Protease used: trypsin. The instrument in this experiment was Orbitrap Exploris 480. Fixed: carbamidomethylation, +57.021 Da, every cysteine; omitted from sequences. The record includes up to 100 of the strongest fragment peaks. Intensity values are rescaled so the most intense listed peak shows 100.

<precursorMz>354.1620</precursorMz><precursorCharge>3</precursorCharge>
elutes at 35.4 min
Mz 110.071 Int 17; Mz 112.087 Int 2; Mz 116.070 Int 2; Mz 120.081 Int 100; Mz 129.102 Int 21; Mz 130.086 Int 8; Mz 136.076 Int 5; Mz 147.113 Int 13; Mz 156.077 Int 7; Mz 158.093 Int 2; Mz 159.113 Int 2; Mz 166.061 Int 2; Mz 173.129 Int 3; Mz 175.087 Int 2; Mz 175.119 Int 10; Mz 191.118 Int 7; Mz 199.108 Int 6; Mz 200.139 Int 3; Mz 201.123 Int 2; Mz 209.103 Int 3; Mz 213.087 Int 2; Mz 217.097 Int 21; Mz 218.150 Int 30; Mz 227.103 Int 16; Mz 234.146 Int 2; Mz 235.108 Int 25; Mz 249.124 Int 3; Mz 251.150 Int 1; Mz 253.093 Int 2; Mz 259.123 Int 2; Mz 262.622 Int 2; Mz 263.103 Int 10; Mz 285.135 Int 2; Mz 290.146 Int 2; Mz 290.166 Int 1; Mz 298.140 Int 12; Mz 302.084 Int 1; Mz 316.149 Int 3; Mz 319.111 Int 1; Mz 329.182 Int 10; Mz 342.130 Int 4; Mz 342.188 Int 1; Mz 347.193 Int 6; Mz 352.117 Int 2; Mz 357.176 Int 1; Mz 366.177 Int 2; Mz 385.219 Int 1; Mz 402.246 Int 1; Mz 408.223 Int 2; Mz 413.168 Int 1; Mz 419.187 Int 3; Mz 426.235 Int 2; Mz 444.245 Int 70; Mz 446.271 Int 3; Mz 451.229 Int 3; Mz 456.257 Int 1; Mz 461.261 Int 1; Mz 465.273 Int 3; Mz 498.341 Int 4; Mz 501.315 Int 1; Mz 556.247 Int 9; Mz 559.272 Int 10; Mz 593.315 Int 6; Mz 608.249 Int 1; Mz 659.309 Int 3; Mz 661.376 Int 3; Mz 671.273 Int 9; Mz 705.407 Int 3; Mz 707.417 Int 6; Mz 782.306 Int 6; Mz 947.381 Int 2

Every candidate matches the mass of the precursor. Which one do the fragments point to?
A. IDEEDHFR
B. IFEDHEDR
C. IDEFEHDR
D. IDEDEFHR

It is B, IFEDHEDR.

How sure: high
Peak annotations: 120.08 immonium F | 110.07 immonium H | 175.12 y1 | 556.25 y4 | 671.27 y5 | 782.31 y6-H2O | 419.19 y3 | 947.38 y7 | 290.15 y2 | 112.09 immonium R-NH3 | 158.09 y1-NH3